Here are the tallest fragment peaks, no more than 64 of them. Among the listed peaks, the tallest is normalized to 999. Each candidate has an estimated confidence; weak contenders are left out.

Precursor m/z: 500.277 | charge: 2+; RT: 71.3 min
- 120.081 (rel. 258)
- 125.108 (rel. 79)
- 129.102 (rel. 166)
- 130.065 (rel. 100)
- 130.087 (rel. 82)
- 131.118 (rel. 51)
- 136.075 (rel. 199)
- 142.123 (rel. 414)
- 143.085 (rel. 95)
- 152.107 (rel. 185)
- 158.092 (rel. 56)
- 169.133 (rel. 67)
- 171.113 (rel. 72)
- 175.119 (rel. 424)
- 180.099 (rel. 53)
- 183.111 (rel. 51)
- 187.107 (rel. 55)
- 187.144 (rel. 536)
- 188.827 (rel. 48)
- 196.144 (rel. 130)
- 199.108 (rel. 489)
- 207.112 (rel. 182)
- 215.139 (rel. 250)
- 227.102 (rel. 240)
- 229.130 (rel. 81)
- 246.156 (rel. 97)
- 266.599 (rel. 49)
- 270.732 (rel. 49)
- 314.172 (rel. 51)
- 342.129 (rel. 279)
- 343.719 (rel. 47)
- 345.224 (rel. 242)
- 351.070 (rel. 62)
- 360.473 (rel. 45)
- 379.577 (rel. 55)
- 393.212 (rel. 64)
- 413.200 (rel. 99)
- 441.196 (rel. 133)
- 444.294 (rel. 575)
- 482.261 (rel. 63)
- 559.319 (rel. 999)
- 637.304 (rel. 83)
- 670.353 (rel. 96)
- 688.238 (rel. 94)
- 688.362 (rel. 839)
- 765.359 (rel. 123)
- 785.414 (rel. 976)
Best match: LTPEDVVAR
Reliability: 99%
PTMs: none
Elemental formula: C43H74N12O15
Monoisotopic mass: 998.5397 Da
Matched intensity: 69%
Source protein: Pyruvate carboxylase (KXV57_001557, A0A8H4IDC9)
Position in protein: 939-947
Ions assigned: 158.092 = y1-NH3, 171.113 = internal VA, 175.119 = y1, 187.144 = a2, 199.108 = internal TP, 215.139 = b2, 227.102 = internal PE, 229.130 = y2-NH3, 246.156 = y2, 314.172 = internal DVV, 342.129 = internal PED, 345.224 = y3, 393.212 = y7++, 441.196 = internal PEDV, 444.294 = y4, 559.319 = y5, 670.353 = y6-H2O, 688.362 = y6, 785.414 = y7

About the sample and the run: The analysed material came from Aspergillus fumigatus CEA10. The sample: strain: CEA10; extract: SDS buffer extract. Digestion of the proteins employed trypsin. Instrument used: Q Exactive HF.